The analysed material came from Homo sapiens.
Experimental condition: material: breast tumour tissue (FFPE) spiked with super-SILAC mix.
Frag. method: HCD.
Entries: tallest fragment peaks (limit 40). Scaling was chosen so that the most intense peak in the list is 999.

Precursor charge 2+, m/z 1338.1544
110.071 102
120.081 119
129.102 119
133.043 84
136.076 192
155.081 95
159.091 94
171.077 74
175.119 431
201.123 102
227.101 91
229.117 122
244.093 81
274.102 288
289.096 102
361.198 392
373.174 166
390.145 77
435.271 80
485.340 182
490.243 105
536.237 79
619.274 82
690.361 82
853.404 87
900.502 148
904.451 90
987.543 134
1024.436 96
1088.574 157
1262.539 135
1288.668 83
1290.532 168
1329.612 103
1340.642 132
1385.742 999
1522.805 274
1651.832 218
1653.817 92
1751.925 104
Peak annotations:
175.119 → y1
361.198 → y2
490.243 → y3
690.361 → y5
900.502 → y7
987.543 → y8
1088.574 → y9
1288.668 → y11
1385.742 → y12
1522.805 → y13
1651.832 → y14
274.102 → b3
373.174 → b4
536.237 → b5
1024.436 → b9
1290.532 → b11
619.274 → b6-18
1262.539 → a11
1329.612 → prec-17^2
201.123 → internal SL
229.117 → internal EV
289.096 → internal C[+57.0215]Q
390.145 → internal TC[+57.0215]Q
110.071 → H immonium
133.043 → C(cam) immonium
136.076 → Y immonium
159.091 → W immonium
Top candidate: SGEVYTC[+57.0215]QVEHPSLTSPLTVEWR [99%]
Modified residues: carbamidomethylation on C7; Chemical formula: C117H179N31O39S; Residues the ladder does not order: S1-E3, T6-V9, S13-L14, P17-L18, T19-V20